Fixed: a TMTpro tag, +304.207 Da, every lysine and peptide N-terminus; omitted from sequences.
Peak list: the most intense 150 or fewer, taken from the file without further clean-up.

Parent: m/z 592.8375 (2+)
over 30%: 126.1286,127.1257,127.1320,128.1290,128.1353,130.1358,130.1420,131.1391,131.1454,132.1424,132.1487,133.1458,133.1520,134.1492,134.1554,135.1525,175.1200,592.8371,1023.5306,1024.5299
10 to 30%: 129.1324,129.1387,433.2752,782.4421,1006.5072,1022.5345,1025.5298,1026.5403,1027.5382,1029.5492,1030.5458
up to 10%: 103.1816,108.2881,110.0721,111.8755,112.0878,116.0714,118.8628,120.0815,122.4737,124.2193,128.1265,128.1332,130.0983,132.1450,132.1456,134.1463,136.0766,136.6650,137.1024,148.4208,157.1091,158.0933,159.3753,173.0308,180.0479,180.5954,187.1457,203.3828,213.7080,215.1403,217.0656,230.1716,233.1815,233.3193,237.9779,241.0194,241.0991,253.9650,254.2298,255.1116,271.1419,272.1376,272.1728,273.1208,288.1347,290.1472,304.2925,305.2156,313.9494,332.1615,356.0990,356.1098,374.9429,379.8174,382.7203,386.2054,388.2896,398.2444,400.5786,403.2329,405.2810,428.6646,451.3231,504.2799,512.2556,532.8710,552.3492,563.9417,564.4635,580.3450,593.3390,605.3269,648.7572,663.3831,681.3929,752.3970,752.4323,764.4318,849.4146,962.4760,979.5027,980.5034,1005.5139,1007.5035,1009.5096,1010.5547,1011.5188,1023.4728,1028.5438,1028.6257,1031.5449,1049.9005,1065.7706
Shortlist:
1) QFTTLDR (prob. 0.99)
Modified residues: only the fixed ones
Chemical formula: C46[13C]7H86N12[15N]2O16
Precursor error: +7.0 ppm
Matched intensity: 73%
Bond coverage: 6 of 6
Measured neutral mass: 1183.660 Da
Peak labels:
112.0878 Imm-R-NH3
120.0815 Imm-F
126.1286 tag reporter
127.1257 tag reporter
127.1320 tag reporter
128.1265 tag reporter
128.1290 tag reporter
128.1332 tag reporter
128.1353 tag reporter
129.1324 tag reporter
129.1387 tag reporter
130.1358 tag reporter
130.1420 tag reporter
131.1391 tag reporter
131.1454 tag reporter
132.1424 tag reporter
132.1450 tag reporter
132.1456 tag reporter
132.1487 tag reporter
133.1458 tag reporter
133.1520 tag reporter
134.1463 tag reporter
134.1492 tag reporter
134.1554 tag reporter
135.1525 tag reporter
157.1091 y1-H2O
158.0933 y1-NH3
175.1200 y1
272.1376 y2-H2O
273.1208 y2-NH3
290.1472 y2
305.2156 whole tag
386.2054 y3-NH3
403.2329 y3
405.2810 a1
433.2752 b1
504.2799 y4
552.3492 a2
580.3450 b2
592.8371 precursor 2+
593.3390 precursor 2+ isotope
605.3269 y5
663.3831 b3-H2O
681.3929 b3
752.3970 y6
764.4318 b4-H2O
782.4421 b4
1010.5547 b6

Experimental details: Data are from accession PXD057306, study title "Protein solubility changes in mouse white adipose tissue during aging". The sample is from Mus musculus. The sample: run type: fraction series; material: white adipose tissue; fraction: basic pH reverse phase fraction 26. The protease used was trypsin. Instrument = Q Exactive HF; fragmentation = HCD.